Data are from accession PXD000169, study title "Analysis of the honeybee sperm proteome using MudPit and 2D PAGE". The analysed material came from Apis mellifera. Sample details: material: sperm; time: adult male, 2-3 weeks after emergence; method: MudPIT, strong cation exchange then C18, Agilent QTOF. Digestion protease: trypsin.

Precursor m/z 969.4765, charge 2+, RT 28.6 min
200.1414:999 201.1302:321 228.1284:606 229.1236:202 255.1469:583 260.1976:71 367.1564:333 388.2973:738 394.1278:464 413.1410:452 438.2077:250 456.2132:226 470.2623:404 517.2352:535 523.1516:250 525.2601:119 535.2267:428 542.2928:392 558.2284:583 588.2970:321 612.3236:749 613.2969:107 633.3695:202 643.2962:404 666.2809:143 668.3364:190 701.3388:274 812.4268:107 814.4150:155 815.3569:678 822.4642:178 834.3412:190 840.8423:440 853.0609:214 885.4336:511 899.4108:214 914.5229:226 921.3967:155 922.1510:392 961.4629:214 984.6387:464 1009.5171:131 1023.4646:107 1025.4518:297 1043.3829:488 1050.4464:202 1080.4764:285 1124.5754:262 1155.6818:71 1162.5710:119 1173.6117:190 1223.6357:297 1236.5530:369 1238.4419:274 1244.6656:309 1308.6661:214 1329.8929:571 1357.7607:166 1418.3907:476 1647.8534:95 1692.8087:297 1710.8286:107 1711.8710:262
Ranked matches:
- NISSDLALVDM[Oxidation]MEDKLK | 60%
- NISSDLALVDMM[Oxidation]EDKLK | 35%
Positional isomers that this scan does not fully resolve.
Source protein: L-lactate dehydrogenase (LOC411188, A0A7M7TFA8)
Protein positions: 46-62
Organism: Apis mellifera
Observed mass: 1936.938 Da
Marked peaks, taking the likeliest candidate:
200.14  a2
228.13  b2
260.20  y2
388.30  y3
517.24  b5
523.15  int. DM[Oxidation]ME
613.30  b6-NH3
701.34  b7
812.43  y14^2
814.42  b8
961.46  y8-CH4SO
1025.45  y8
1124.58  y9
1173.61  y10-CH4SO
1244.67  y11-CH4SO
1308.67  y11
1357.76  y12-CH4SO
1692.81  y15-H2O
1710.83  y15